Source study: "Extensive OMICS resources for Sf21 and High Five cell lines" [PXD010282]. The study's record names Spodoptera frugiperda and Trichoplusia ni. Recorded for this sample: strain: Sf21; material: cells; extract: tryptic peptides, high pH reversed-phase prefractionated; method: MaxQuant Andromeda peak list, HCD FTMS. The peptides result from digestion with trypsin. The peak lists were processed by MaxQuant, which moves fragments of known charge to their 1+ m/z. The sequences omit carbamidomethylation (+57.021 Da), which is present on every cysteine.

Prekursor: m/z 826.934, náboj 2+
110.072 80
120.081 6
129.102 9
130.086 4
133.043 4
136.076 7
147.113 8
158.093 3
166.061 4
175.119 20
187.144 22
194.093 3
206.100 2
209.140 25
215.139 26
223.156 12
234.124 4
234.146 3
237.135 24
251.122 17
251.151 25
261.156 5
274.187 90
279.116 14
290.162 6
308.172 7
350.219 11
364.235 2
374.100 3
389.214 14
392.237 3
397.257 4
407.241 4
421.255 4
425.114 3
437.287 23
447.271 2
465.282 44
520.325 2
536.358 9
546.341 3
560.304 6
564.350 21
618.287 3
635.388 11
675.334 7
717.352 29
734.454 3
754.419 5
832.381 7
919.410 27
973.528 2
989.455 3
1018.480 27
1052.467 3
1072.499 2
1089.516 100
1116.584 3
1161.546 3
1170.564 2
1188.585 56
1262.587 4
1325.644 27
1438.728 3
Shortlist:
1. TLLHVAVSDVNDDVR, 99%
Mods: none
Calculated mass: 1651.8529 Da
Backbone bonds with an ion: 12 of 14
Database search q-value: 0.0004
Source protein: 26S proteasome non-ATPase regulatory subunit 1 (LOC118267453, A0A2H1W0Q6)
Position in protein: 604-618
Species: Spodoptera frugiperda
Precursor neutral mass: 1651.853 Da
Identified fragments:
110.072 80 "Imm-H"
120.081 6 "unknown"
129.102 9 "unknown"
130.086 4 "unknown"
133.043 4 "unknown"
136.076 7 "unknown"
147.113 8 "unknown"
158.093 3 "y1-NH3"
166.061 4 "unknown"
175.119 20 "y1"
187.144 22 "a2"
194.093 3 "unknown"
206.100 2 "unknown"
209.140 25 "internal-HV-CO"
215.139 26 "b2"
223.156 12 "internal-LH-CO"
234.124 4 "unknown"
234.146 3 "unknown"
237.135 24 "internal-HV"
251.122 17 "unknown"
251.151 25 "internal-LH"
261.156 5 "unknown"
274.187 90 "y2"
279.116 14 "unknown"
290.162 6 "unknown"
308.172 7 "internal-HVA"
350.219 11 "internal-LHV"
364.235 2 "internal-LLH"
374.100 3 "unknown"
389.214 14 "y3"
392.237 3 "unknown"
397.257 4 "unknown"
407.241 4 "internal-HVAV"
421.255 4 "internal-LHVA"
425.114 3 "unknown"
437.287 23 "a4"
447.271 2 "b4-H2O"
465.282 44 "b4"
520.325 2 "unknown"
536.358 9 "a5"
546.341 3 "b5-H2O"
560.304 6 "unknown"
564.350 21 "b5"
618.287 3 "y5"
635.388 11 "b6"
675.334 7 "unknown"
717.352 29 "y6"
734.454 3 "b7"
754.419 5 "unknown"
832.381 7 "y7"
919.410 27 "y8"
973.528 2 "unknown"
989.455 3 "unknown"
1018.480 27 "y9"
1052.467 3 "unknown"
1072.499 2 "y10-NH3"
1089.516 100 "y10"
1116.584 3 "unknown"
1161.546 3 "unknown"
1170.564 2 "unknown"
1188.585 56 "y11"
1262.587 4 "unknown"
1325.644 27 "y12"
1438.728 3 "y13"